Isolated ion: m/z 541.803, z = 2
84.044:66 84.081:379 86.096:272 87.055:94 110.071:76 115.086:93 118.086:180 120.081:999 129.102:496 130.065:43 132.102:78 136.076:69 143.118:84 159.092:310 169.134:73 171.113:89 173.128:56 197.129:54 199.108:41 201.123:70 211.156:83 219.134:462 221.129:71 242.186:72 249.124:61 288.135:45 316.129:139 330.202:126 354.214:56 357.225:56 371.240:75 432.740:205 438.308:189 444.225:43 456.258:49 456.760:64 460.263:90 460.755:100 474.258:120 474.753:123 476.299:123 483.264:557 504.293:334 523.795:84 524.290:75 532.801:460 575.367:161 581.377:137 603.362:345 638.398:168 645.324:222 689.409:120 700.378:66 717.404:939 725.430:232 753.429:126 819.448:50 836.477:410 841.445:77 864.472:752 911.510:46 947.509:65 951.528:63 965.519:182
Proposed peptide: RVTFVNFTV [almost certain, 99%]
PTMs: none
Molecular formula: C51H79N13O13
Monoisotopic mass: 1081.5920 Da
Share of listed intensity explained: 60%
Bond coverage: 6 of 8
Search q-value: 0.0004
Organism: Homo sapiens
Neutral mass: 1081.591 Da
Order not fixed by the main ion series: R1-T3
What each peak is: immonium F 120.081 | b6 717.404 | b7 864.472 | b8^2 483.264 | y2 219.134 | precursor-H2O^2 532.801 | a7 836.477 | b5 603.362 | b4 504.293 | b7^2 432.740 | b8 965.519 | y1 118.086 | a5 575.367 | a4 476.299 | b8-NH3^2 474.753 | a6 689.409 | b8-H2O^2 474.258 | immonium N 87.055 | TF-CO internal 221.129 | y2-H2O 201.123 | b6-NH3 700.378 | b8-H2O 947.509 | TF internal 249.124 | b3 357.225
Probable co-eluting peptide: GLWSGPLPRV (2+), giving b2 171.113 | y3 371.240 | b4 444.225 | y5 581.377 | y6 638.398 | y7 725.430 | y8 911.510

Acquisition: This sample is of Homo sapiens origin. Conditions of this sample: run type: fraction series; strain: SK-N-MC expressing HLA-A*02:01; material: cells; health: Ewing sarcoma; treatment: interferon gamma; dose: 100 IU/mL; time: 24 h; extract: HLA class I peptides (bb7.2 immunoprecipitation); fraction: 8. Keep in mind that nobody digested this sample with a protease before measuring it. The peptide ions were fragmented by HCD; the mass spectrometer was Orbitrap Fusion.